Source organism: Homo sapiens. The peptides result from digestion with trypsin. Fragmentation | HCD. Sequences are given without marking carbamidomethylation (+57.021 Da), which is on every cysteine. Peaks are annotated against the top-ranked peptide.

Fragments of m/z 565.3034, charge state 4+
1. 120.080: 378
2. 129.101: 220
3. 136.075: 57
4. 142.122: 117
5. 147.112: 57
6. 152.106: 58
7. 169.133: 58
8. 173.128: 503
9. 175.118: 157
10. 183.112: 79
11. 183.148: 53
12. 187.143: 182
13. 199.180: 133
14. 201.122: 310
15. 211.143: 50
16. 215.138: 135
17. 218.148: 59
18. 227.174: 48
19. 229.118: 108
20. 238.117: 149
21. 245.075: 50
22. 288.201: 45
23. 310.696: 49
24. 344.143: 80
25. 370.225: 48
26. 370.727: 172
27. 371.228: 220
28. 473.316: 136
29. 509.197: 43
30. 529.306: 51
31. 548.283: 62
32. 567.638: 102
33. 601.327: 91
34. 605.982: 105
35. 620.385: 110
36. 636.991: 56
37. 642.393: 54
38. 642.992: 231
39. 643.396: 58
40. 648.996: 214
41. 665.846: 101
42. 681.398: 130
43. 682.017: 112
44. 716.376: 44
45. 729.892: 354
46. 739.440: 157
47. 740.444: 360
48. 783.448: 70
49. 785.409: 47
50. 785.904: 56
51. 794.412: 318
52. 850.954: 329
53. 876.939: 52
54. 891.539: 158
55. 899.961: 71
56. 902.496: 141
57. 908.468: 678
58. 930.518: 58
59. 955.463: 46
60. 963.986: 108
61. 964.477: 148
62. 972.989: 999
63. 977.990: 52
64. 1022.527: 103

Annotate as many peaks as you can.
y1 +R 175.118, y2 +L 288.201, y4 +GK 473.316, y5 +F 620.385, y5++ 310.696, y6 +Y 783.448, y7 +F 930.518, y9++ +RD 601.327, y10++ +E 665.846, y11++ +K 729.892, y12++ +E 794.412, y13++ +L 850.954, y13+++ 567.638, y14++ +D 908.468, y14+++ 605.982, y15++ +E 972.989, y15+++ 648.996, y16++ +V 1022.527, y16+++ 682.017, b2 +LT 215.138, y12-H2O++ 785.409, y12-NH3++ 785.904, y14-NH3++ 899.961, y15-H2O++ 963.986, y15-NH3++ 964.477, a2 187.143, int TV-CO 173.128, int TV-H2O 183.112, int TV 201.122, int VE 229.118, int ED 245.075, int VED 344.143, int LEK 371.228, imm(F) 120.080, imm(Y) 136.075

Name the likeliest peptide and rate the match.
LTVEDLEKERDFYFGKLR [99%]

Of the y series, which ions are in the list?
y1, y2, y4, y5, y6, y7, y9, y10, y11, y12, y13, y14, y15 and y16.

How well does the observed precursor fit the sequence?
We calculate m/z 565.3008, so the error is +4.5 ppm.

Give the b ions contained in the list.
b2.

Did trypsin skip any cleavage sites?
After K8, R10 and K16; 3 in total.